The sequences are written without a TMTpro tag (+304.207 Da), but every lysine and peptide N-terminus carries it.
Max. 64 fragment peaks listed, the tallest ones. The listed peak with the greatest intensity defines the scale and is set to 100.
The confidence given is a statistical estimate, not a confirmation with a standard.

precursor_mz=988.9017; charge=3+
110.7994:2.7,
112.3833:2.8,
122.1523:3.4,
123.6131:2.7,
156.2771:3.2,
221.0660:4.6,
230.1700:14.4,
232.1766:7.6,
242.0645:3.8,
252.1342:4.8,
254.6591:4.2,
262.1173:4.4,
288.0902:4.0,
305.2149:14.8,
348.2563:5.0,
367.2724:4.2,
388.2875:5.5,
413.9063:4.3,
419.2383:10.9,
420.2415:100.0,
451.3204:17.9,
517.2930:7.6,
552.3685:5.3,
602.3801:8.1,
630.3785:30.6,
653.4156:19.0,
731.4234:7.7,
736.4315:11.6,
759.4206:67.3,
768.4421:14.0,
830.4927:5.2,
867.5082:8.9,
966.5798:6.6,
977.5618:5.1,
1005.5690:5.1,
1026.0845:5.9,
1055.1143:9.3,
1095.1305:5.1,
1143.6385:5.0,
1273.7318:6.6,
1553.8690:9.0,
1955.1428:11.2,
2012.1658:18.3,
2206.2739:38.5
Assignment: DPIEPPGPPTNFKVVDTTK
Match probability: 99%
Elemental formula: C117[13C]21H221N25[15N]6O39 | Monoisotopic mass: 2963.6790 Da | Precursor mass error: +1.5 ppm | Explained intensity: 75% | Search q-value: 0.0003 | Protein match: Titin (Ttn, A2ASS6) | Position in protein: 20281-20299 | Order not fixed by the main ion series: P8-T10, N11-K13
Fragment annotation:
- 451.3204: y1
- 552.3685: y2
- 653.4156: y3
- 768.4421: y4
- 867.5082: y5
- 966.5798: y6
- 830.4927: y9++
- 1955.1428: y12
- 2012.1658: y13
- 1055.1143: y14++
- 2206.2739: y15
- 420.2415: b1
- 517.2930: b2
- 630.3785: b3
- 759.4206: b4
- 1095.1305: y15-NH3++
- 602.3801: a3
- 731.4234: a4
- 252.1342: int PPG
- 262.1173: int NF
- 305.2149: intact tag

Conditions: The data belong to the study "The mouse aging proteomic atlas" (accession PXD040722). The specimen is from Mus musculus. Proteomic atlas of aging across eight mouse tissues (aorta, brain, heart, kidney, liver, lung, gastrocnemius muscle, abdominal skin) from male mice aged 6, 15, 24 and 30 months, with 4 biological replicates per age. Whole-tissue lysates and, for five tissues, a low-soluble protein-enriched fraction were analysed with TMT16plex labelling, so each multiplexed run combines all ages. Recorded for this sample: strain: C57BL/6J; genotype: wild type; mixed in run: ages 6, 15, 24 and 30 months. Protease used: trypsin. Measurements were performed with Orbitrap Fusion Lumos as the instrument.